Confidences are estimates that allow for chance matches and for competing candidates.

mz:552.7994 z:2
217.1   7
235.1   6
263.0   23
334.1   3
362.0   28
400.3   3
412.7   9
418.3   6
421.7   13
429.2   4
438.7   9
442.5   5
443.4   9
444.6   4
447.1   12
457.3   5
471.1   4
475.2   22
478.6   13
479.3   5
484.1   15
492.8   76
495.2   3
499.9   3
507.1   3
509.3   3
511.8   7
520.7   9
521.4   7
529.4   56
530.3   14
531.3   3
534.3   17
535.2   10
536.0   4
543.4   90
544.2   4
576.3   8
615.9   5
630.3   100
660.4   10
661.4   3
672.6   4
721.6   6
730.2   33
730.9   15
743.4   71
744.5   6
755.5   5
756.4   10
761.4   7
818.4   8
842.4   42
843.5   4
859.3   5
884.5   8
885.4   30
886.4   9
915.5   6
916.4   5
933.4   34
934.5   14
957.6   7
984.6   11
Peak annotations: a_2 235.1, b_2 263.0, a_3 334.1, b_3 362.0, y_8-H2O(2+) 412.7, y_8(2+) 421.7, a_4 447.1, b_4-H2O 457.3, b_4 475.2, y_9(2+) 479.3, y_5 529.4, y_5 isotope 530.3, p-H2O(2+) 543.4, b_5 576.3, y_6 630.3, b_7 730.2, y_7 743.4, y_7 isotope 744.5, y_8 842.4, y_8 isotope 843.5, b_8 859.3, y_9 957.6
Plausible peptides:
#1 FDVITPGEVK: 0.99
Formula: C51H81N11O16
Monoisotopic mass: 1103.5863 Da
Mass error: -1.8 ppm
Bonds covered: 7 of 9
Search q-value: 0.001
Precursor neutral mass: 1103.584 Da
Cleavage: one end was not made by the enzyme
Order not fixed by the main ion series: P6-G7, V9-K10

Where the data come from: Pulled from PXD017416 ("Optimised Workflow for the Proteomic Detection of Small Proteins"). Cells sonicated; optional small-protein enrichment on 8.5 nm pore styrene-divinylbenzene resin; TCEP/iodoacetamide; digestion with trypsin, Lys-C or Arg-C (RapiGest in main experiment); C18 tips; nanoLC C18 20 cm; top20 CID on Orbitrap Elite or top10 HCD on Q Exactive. Sample conditions: organism: Bacillus subtilis; strain: 168 trp+; material: cells; extract: Arg-C digest; method: LTQ Orbitrap Elite, CID. Peptides were produced with trypsin as the protease. Fragmentation by CID. The fragment scans are low resolution (about ±0.5 m/z).